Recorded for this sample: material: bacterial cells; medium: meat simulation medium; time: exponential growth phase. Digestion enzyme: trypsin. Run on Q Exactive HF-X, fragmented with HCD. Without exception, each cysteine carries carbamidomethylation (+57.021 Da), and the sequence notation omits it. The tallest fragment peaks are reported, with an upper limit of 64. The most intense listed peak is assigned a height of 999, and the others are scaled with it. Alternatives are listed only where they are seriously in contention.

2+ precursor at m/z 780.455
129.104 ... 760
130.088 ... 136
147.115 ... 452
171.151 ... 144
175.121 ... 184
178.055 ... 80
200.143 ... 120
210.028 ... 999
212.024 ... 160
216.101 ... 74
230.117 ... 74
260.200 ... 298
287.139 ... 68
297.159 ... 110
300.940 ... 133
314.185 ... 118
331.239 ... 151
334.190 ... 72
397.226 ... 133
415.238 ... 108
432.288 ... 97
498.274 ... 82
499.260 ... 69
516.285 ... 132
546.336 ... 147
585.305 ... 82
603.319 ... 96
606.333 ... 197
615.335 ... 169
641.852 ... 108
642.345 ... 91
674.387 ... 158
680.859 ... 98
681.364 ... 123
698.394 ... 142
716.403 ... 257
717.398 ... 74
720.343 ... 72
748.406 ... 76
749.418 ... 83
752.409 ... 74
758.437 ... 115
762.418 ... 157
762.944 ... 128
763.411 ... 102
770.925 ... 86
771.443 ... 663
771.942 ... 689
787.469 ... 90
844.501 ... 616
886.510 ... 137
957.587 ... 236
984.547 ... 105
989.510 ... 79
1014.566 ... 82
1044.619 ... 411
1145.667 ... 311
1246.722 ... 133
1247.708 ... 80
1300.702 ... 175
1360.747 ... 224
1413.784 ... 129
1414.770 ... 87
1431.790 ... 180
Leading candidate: KANTTSIGLQNTAIK (prob. 99%)
Chemical formula: C66H118N20O23
Monoisotopic mass: 1558.8679 Da
From protein: Dihydrolipoyl dehydrogenase (lpdA, A0A1D2L484)
Residues the ladder does not order: none
Peak annotations: y1-H2O (129.104), y1-NH3 (130.088), y1 (147.115), b2 (200.143), NT internal (216.101), y2 (260.200), ANT internal (287.139), b3-NH3 (297.159), b3 (314.185), y3 (331.239), b4-H2O (397.226), b4 (415.238), y4 (432.288), b5-H2O (498.274), b5-NH3 (499.260), b5 (516.285), y5 (546.336), b6-H2O (585.305), b6 (603.319), b12-H2O²⁺ (606.333), b12²⁺ (615.335), b13-H2O²⁺ (641.852), b13-NH3²⁺ (642.345), y6 (674.387), b7-H2O (698.394), b7 (716.403), p-H2O²⁺ (771.443), p-NH3²⁺ (771.942), y7 (787.469), y8 (844.501), b9 (886.510), y9 (957.587), b10 (1014.566), y10 (1044.619), y11 (1145.667), y12 (1246.722), b13 (1300.702), y13 (1360.747), b14 (1413.784), y14-NH3 (1414.770), y14 (1431.790)